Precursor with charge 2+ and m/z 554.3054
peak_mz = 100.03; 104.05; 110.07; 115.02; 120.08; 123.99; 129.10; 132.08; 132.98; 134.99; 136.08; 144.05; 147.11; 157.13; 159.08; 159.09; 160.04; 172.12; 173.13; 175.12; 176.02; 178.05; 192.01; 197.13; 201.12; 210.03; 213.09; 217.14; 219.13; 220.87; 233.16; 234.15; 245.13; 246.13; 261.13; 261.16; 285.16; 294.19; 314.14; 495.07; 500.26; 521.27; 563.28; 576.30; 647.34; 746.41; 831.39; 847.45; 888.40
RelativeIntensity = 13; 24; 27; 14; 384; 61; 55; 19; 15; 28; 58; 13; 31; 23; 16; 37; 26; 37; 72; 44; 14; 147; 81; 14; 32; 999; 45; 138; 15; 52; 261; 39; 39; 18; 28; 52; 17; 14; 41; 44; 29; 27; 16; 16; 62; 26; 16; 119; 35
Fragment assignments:
  147.11 y1
  234.15 y2
  576.30 y5
  647.34 y6
  746.41 y7
  847.45 y8
  261.16 b2
  129.10 y1-H2O
  233.16 a2
  285.16 internal-VAN
  120.08 imm(F)
Proposed peptide: FITVANVESK (confidence 0.99)
PTMs: none | Molecular formula: C50H82N12O16 | Share of listed intensity explained: 31% | Bond coverage: 6 of 9 | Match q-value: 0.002 | Measured neutral mass: 1106.596 Da | Order taken from the database: F1-I2, N6-E8

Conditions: The digest was prepared with trypsin. MS/MS acquired on Orbitrap Fusion. The peak lists were processed by MaxQuant, which moves fragments of known charge to their 1+ m/z.